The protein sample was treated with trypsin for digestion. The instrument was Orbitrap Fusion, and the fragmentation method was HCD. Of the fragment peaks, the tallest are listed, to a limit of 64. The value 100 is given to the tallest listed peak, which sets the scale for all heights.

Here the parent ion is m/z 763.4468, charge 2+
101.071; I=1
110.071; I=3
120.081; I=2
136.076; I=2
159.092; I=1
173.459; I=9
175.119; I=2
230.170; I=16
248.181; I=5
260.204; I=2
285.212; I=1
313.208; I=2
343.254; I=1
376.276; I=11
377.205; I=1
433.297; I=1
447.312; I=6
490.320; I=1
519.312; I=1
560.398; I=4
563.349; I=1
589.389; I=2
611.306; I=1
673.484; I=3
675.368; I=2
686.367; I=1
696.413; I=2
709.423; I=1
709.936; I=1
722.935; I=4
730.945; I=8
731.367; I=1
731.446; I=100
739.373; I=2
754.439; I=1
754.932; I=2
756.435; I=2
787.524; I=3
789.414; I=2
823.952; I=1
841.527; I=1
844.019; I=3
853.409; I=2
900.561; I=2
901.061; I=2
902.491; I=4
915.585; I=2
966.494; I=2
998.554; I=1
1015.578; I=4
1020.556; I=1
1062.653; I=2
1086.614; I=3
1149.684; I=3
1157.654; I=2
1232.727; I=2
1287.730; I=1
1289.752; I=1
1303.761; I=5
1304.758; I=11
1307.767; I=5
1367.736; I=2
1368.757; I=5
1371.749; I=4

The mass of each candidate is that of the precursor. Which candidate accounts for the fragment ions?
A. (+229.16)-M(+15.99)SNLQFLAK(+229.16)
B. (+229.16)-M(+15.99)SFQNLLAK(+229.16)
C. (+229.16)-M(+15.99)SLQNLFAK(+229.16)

Option B, (+229.16)-M(+15.99)SFQNLLAK(+229.16).

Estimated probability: 0.99
Matched peaks:
m/z 376.276: y1
m/z 447.312: y2
m/z 560.398: y3
m/z 673.484: y4
m/z 787.524: y5
m/z 915.585: y6
m/z 1062.653: y7
m/z 1149.684: y8
m/z 377.205: b1
m/z 611.306: b3
m/z 739.373: b4
m/z 853.409: b5
m/z 966.494: b6
m/z 675.368: b4-CH4SO
m/z 789.414: b5-CH4SO
m/z 902.491: b6-CH4SO
m/z 1015.578: b7-CH4SO
m/z 1086.614: b8-CH4SO
m/z 731.446: parent-CH4SO 2+
m/z 754.439: parent-H2O 2+
m/z 754.932: parent-NH3 2+
m/z 101.071: immonium Q
m/z 120.081: immonium F
m/z 230.170: intact tag